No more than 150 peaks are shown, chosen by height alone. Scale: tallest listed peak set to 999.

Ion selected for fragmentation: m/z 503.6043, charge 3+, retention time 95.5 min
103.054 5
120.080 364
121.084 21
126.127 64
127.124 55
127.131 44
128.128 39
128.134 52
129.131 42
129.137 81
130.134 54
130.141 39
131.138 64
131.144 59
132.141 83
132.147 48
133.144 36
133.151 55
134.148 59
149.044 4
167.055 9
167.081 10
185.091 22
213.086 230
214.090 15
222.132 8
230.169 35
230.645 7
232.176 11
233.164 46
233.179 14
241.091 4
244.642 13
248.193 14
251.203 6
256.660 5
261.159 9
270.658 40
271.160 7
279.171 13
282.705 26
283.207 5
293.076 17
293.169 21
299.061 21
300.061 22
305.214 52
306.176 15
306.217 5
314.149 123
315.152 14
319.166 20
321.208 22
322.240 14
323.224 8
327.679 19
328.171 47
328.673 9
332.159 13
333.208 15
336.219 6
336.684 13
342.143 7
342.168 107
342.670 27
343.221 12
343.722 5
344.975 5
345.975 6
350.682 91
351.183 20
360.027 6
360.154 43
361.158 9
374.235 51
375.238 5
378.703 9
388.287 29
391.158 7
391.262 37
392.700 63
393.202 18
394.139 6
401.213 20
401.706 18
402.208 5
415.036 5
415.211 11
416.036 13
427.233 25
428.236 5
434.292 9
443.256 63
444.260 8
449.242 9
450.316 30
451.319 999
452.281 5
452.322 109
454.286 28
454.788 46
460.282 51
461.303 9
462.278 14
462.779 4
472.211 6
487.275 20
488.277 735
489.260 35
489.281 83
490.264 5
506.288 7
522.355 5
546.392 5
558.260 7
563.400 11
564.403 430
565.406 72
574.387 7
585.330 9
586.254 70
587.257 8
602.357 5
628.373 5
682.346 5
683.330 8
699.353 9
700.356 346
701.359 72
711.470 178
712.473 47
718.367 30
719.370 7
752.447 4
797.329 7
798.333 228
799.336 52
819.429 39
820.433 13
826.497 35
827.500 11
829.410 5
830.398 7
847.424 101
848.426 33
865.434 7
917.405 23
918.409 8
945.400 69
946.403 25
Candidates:
1. (+304.21)-S(+79.97)NPDFLK(+304.21): 0.99
Chemical formula: C53[13C]14H108N11[15N]4O21P; Residues whose order the peaks leave open: none
Ion assignments: F immonium 120.080, F immonium isotope 121.084, tag reporter 126.127, tag reporter 127.124, tag reporter 127.131, tag reporter 128.128, tag reporter 128.134, tag reporter 129.131, tag reporter 129.137, tag reporter 130.134, tag reporter 130.141, tag reporter 131.138, tag reporter 131.144, tag reporter 132.141, tag reporter 132.147, tag reporter 133.144, tag reporter 133.151, tag reporter 134.148, int(PD-CO) 185.091, int(PD) 213.086, int(PD) isotope 214.090, int(FL-CO) 233.164, int(FL) 261.159, y2++ 282.705, y2++ isotope 283.207, intact tag 305.214, intact tag isotope 306.217, int(PDF) 360.154, int(PDF) isotope 361.158, y1-NH3+ 434.292, y1+ 451.319, y1+ isotope 452.322, y5++ 462.278, y5++ isotope 462.779, b1+ 472.211, b2-H3PO4+ 488.277, b2-H3PO4+ isotope 489.281, y2-H2O+ 546.392, a2+ 558.260, y2+ 564.403, y2+ isotope 565.406, b3-H3PO4+ 585.330, b2+ 586.254, b2+ isotope 587.257, b4-H3PO4+ 700.356, b4-H3PO4+ isotope 701.359, y3+ 711.470, y3+ isotope 712.473, b4+ 798.333, b4+ isotope 799.336, y4+ 826.497, y4+ isotope 827.500, b5-H3PO4+ 847.424, b5-H3PO4+ isotope 848.426, a5+ 917.405, a5+ isotope 918.409, b5+ 945.400, b5+ isotope 946.403

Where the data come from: Conditions of this sample: fraction: 1. Digestion protease: trypsin. Fragmentation | HCD.